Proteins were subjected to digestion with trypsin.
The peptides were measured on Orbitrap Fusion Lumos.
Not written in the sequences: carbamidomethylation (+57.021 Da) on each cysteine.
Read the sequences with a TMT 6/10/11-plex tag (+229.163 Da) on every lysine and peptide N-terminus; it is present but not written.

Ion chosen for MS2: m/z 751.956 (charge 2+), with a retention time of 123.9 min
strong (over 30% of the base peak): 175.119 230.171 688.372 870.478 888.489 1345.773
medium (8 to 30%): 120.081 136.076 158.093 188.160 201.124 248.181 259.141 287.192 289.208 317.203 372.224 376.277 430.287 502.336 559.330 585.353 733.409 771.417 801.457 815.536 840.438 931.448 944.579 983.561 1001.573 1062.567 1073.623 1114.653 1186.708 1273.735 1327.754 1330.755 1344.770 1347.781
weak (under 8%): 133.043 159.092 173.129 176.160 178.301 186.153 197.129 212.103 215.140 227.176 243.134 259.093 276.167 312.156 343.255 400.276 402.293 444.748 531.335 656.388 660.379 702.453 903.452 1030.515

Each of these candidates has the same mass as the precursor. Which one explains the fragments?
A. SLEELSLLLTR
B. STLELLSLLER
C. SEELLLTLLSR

A

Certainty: 0.99
Ions assigned:
* 158.09 = y1-NH3
* 173.13 = internal LS-CO
* 175.12 = y1
* 197.13 = internal LT-H2O
* 201.12 = internal LS
* 215.14 = internal LT
* 227.18 = internal LL
* 230.17 = whole tag
* 243.13 = internal LE
* 259.09 = internal EE
* 259.14 = y2-NH3
* 276.17 = y2
* 289.21 = a1
* 317.20 = b1
* 372.22 = y3-NH3
* 402.29 = a2
* 430.29 = b2
* 502.34 = y4
* 531.34 = a3
* 559.33 = b3
* 660.38 = a4
* 688.37 = b4
* 702.45 = y6
* 801.46 = b5
* 815.54 = y7
* 870.48 = b6-H2O
* 888.49 = b6
* 944.58 = y8
* 983.56 = b7-H2O
* 1001.57 = b7
* 1073.62 = y9
* 1114.65 = b8
* 1186.71 = y10